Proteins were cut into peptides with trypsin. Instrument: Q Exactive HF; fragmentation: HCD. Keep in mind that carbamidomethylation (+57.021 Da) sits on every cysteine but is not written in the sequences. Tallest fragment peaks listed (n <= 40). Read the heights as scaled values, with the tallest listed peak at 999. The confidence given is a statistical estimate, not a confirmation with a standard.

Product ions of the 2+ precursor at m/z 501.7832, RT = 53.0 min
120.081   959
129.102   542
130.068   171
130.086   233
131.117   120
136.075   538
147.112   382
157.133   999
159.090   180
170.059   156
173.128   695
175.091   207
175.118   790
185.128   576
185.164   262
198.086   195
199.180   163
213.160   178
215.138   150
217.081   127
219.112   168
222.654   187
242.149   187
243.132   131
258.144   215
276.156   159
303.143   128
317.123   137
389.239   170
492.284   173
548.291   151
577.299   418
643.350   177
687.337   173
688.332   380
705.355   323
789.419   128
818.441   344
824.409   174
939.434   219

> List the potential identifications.
ALIQGMLEK
Conf.: confident, 99%
Not ruled out: none in contention

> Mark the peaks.
129.102 (y1-H2O), 130.086 (y1-NH3), 147.112 (y1), 157.133 (a2), 185.128 (b2), 258.144 (y2-H2O), 276.156 (y2), 389.239 (y3), 577.299 (y5), 688.332 (y6-NH3), 705.355 (y6), 818.441 (y7)

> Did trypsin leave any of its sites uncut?
No.